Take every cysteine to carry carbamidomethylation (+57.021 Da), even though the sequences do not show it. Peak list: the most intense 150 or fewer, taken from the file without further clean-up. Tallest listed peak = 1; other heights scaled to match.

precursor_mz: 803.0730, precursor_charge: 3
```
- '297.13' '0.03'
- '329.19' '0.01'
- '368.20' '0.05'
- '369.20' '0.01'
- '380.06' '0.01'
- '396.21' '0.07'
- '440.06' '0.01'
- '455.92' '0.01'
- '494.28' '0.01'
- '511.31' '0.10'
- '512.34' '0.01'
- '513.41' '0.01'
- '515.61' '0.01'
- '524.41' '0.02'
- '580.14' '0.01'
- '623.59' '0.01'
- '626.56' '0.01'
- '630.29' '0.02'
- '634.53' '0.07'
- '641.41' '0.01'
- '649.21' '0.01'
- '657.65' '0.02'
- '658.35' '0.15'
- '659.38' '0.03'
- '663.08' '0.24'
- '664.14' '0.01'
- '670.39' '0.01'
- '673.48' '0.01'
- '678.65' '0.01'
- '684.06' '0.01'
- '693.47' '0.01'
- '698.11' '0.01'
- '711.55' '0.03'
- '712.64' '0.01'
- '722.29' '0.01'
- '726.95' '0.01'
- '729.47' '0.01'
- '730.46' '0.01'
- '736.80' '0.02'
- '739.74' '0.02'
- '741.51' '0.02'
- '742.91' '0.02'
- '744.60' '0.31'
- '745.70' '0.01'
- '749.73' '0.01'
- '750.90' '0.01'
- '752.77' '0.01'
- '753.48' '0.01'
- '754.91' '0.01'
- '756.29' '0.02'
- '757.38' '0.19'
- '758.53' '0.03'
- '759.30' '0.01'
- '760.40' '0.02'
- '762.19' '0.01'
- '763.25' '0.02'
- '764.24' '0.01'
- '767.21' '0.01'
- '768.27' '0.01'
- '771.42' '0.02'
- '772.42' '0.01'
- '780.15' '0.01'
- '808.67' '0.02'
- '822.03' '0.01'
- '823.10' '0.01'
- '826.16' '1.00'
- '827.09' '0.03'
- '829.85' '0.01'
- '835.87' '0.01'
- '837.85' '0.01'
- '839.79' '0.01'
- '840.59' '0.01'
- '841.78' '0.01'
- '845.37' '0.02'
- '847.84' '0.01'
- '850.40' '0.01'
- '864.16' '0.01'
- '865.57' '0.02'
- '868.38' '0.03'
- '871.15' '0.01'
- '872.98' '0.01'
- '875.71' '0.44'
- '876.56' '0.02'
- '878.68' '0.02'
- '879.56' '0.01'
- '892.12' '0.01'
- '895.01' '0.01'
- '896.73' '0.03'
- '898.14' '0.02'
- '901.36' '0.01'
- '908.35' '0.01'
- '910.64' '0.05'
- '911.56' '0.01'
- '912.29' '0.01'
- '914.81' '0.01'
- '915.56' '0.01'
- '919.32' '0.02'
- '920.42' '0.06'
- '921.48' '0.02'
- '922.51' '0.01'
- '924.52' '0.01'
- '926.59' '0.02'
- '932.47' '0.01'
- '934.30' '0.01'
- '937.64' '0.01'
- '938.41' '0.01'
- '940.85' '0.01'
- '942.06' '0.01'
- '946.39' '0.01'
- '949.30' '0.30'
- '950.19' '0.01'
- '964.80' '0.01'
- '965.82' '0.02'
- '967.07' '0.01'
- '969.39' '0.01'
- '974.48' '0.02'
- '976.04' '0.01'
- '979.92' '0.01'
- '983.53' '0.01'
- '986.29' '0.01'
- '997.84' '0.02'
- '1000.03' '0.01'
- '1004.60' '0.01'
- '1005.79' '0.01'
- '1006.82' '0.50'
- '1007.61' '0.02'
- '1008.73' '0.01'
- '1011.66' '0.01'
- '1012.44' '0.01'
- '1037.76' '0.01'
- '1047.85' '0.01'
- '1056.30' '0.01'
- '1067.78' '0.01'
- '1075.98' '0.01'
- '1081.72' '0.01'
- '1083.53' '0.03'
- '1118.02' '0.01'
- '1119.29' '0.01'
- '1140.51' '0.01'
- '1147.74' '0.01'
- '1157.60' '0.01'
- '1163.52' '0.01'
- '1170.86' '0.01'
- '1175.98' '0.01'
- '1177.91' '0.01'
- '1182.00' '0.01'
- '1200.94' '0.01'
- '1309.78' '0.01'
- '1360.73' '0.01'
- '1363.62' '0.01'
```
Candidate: (pyro)-QANVDFVYYGGYHPELGLILR
Estimated probability: 99%
Alternative assignments: none close
Modifications: cyclisation to pyroglutamate on the N-terminus; Formula: C114H163N27O31; Calculated monoisotopic mass: 2406.2008 Da; Intensity explained: 72%; Cleavages seen: 10 of 20; Observed mass: 2406.197 Da; Stretches of unproven order: Q1-N3, G11-Y12, P14-R21
Interpreted peaks:
297.13	b3
368.20	a4
396.21	b4
511.31	b5
512.34	b5 iso1
524.41	y9^2+
630.29	a6
634.53	y11^2+
658.35	b6
659.38	b6 iso1
663.08	y12^2+
744.60	y13^2+
757.38	b7
758.53	b7 iso1
826.16	y14^2+
875.71	y15^2+
910.64	y8
911.56	y8 iso1
920.42	b8
921.48	b8 iso1
949.30	y16^2+
1006.82	y17^2+
1083.53	b9

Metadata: Protease for the digest: trypsin. Fragment m/z values are accurate only to about 0.5.